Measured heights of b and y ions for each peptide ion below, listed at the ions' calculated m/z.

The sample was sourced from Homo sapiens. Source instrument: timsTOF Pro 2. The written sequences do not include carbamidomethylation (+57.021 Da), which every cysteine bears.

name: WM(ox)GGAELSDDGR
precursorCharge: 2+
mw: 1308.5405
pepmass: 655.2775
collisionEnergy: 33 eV
ions:
  - moz: 232.14
    ab: 56
    ann: "y2"
  - moz: 334.12
    ab: 96
    ann: "b2"
  - moz: 347.17
    ab: 100
    ann: "y3"
  - moz: 391.14
    ab: 71
    ann: "b3"
  - moz: 448.16
    ab: 41
    ann: "b4"
  - moz: 462.19
    ab: 13
    ann: "y4"
  - moz: 519.20
    ab: 40
    ann: "b5"
  - moz: 549.23
    ab: 61
    ann: "y5"
  - moz: 662.31
    ab: 82
    ann: "y6"
  - moz: 791.35
    ab: 60
    ann: "y7"
  - moz: 919.41
    ab: 21
    ann: "y9"
  - moz: 976.43
    ab: 49
    ann: "y10"
  - moz: 1123.47
    ab: 19
    ann: "y11"

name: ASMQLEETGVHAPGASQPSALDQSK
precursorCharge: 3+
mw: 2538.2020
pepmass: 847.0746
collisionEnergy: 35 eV
ions:
  - moz: 362.20
    ab: 39
    ann: "y3"
  - moz: 418.18
    ab: 41
    ann: "b4"
  - moz: 423.22
    ab: 91
    ann: "y8 2+"
  - moz: 477.23
    ab: 16
    ann: "y4"
  - moz: 530.77
    ab: 76
    ann: "y10 2+"
  - moz: 531.26
    ab: 72
    ann: "b5"
  - moz: 590.31
    ab: 30
    ann: "y5"
  - moz: 627.79
    ab: 59
    ann: "b12 2+"
  - moz: 643.32
    ab: 89
    ann: "y13 2+"
  - moz: 660.30
    ab: 15
    ann: "b6"
  - moz: 661.35
    ab: 34
    ann: "y6"
  - moz: 678.84
    ab: 32
    ann: "y14 2+"
  - moz: 704.83
    ab: 58
    ann: "b14 2+"
  - moz: 740.35
    ab: 31
    ann: "b15 2+"
  - moz: 747.37
    ab: 39
    ann: "y15 2+"
  - moz: 748.38
    ab: 27
    ann: "y7"
  - moz: 825.42
    ab: 100
    ann: "y17 2+"
  - moz: 845.44
    ab: 50
    ann: "y8"
  - moz: 847.89
    ab: 65
    ann: "b17 2+"
  - moz: 875.94
    ab: 65
    ann: "y18 2+"
  - moz: 890.39
    ab: 30
    ann: "b8"
  - moz: 940.46
    ab: 88
    ann: "y19 2+"
  - moz: 973.49
    ab: 14
    ann: "y9"
  - moz: 1004.98
    ab: 82
    ann: "y20 2+"
  - moz: 1046.48
    ab: 35
    ann: "b10"
  - moz: 1061.52
    ab: 32
    ann: "y21 2+"
  - moz: 1125.55
    ab: 54
    ann: "y22 2+"

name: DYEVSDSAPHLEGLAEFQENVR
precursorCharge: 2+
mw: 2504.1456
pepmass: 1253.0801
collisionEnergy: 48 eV
ions:
  - moz: 388.23
    ab: 74
    ann: "y3"
  - moz: 408.14
    ab: 20
    ann: "b3"
  - moz: 507.21
    ab: 44
    ann: "b4"
  - moz: 517.27
    ab: 100
    ann: "y4"
  - moz: 594.24
    ab: 19
    ann: "b5"
  - moz: 709.27
    ab: 46
    ann: "b6"
  - moz: 792.40
    ab: 46
    ann: "y6"
  - moz: 867.34
    ab: 46
    ann: "b8"

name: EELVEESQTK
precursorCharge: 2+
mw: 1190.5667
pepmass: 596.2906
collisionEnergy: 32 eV
ions:
  - moz: 248.16
    ab: 13
    ann: "y2"
  - moz: 259.09
    ab: 44
    ann: "b2"
  - moz: 372.18
    ab: 30
    ann: "b3"
  - moz: 376.22
    ab: 10
    ann: "y3"
  - moz: 463.25
    ab: 23
    ann: "y4"
  - moz: 471.24
    ab: 14
    ann: "b4"
  - moz: 592.29
    ab: 42
    ann: "y5"
  - moz: 600.29
    ab: 10
    ann: "b5"
  - moz: 721.34
    ab: 100
    ann: "y6"
  - moz: 729.33
    ab: 2
    ann: "b6"
  - moz: 820.40
    ab: 51
    ann: "y7"
  - moz: 933.49
    ab: 20
    ann: "y8"
  - moz: 1062.53
    ab: 4
    ann: "y9"